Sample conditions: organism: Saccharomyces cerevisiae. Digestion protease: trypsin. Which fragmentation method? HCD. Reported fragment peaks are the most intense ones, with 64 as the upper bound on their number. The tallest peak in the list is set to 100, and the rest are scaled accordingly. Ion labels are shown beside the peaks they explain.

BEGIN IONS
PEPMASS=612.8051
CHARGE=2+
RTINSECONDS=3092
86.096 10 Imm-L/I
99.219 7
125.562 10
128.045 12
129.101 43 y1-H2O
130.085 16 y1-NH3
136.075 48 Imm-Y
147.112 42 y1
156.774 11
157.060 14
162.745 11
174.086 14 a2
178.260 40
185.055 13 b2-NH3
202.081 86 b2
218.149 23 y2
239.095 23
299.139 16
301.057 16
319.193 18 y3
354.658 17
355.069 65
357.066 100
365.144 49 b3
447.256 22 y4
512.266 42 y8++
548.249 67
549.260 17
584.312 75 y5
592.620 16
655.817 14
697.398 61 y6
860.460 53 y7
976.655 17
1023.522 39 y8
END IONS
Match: SNYYLHQTAK
Match confidence: 99%
Modified residues: none | Chemical formula: C55H81N15O17 | Calculated monoisotopic mass: 1223.5935 Da | Mass error: +1.8 ppm | Intensity explained: 58% | Neutral mass: 1223.596 Da